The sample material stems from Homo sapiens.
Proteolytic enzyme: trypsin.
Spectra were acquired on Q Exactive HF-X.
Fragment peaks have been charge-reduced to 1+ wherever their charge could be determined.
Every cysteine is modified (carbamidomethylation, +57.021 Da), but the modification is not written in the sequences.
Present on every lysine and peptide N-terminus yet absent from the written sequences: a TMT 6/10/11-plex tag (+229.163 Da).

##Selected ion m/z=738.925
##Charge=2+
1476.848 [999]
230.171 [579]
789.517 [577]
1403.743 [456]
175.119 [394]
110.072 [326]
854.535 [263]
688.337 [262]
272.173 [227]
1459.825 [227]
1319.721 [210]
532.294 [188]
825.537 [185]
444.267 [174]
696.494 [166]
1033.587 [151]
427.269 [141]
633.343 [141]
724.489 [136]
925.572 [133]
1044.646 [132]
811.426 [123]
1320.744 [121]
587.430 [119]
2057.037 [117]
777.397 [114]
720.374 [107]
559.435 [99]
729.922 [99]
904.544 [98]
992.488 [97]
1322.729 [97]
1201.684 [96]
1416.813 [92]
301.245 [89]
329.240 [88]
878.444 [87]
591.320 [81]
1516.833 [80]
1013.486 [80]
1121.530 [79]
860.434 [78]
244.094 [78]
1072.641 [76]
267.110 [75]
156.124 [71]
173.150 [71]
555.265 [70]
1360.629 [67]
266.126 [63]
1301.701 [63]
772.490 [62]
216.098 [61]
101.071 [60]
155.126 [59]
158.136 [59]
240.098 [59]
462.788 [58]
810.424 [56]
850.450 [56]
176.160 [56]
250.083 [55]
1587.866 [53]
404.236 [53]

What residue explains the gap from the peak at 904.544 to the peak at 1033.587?
The distance between the peaks is 129.043, which fits the residue mass of glutamate (E), 129.043.

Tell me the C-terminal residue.
The residue is arginine (R).

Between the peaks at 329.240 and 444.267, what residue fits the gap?
Difference 115.027, in line with aspartate (D) (residue mass 115.027).

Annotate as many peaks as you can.
175.119 y1, 230.171 cleaved tag, 301.245 a1, 329.240 b1, 444.267 b2, 688.337 b4, 729.922 precursor-H2O^2+, 772.490 y5-NH3, 789.517 y5, 904.544 y6, 1033.587 y7, 1476.848 precursor

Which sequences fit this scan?
#1 VDEN(+0.98)GKISR (firm, 99%)

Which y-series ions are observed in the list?
y1, y5, y6 and y7.

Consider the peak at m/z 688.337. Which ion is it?
Identity of m/z 688.337: b4 - the first 4 residues (VDEN), charge 1+.

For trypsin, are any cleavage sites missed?
Missed cleavages: 1; C-terminal to K6.

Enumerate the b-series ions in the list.
b1, b2 and b4.